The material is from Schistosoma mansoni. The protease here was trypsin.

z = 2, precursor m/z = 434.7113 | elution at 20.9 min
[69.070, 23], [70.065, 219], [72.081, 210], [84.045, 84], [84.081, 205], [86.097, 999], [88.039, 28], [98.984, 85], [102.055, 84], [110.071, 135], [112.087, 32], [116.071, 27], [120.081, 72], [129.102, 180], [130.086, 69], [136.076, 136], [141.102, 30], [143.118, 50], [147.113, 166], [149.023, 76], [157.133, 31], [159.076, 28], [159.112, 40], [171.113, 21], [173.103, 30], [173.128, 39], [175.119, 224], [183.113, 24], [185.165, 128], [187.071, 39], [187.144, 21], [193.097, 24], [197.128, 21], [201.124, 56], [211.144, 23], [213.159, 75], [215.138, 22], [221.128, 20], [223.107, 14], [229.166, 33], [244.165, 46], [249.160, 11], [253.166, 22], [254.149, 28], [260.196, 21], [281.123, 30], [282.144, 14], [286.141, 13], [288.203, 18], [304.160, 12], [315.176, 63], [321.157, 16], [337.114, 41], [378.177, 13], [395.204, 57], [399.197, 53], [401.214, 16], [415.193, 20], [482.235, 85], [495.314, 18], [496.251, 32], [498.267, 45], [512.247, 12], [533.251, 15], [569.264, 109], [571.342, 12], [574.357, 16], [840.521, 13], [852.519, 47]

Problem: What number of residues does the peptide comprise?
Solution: Residue count: 8.

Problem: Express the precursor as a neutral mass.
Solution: 867.408 Da; that is (m/z − 1.00728) times 2.

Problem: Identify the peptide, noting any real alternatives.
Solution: EGLSSGYR, probability 98%

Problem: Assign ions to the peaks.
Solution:
  84.045 imm E-18
  86.097 imm L/I
  102.055 a1
  112.087 imm R-17
  136.076 imm Y
  159.076 a2
  175.119 y1
  187.071 b2
  282.144 b3-18
  321.157 y2-17
  378.177 y3-17
  395.204 y3
  482.235 y4
  569.264 y5

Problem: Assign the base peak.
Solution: It is imm L/I at m/z 86.097: the immonium ion of leucine or isoleucine.

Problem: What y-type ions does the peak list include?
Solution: y1, y3, y4 and y5.

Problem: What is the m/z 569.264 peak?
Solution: m/z 569.264 is labelled y5, which refers to the last 5 residues (SSGYR), charge 1+.

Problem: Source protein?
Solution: Putative histidine triad (Hit) protein (A0A3Q0KFK0), residues 89 to 96.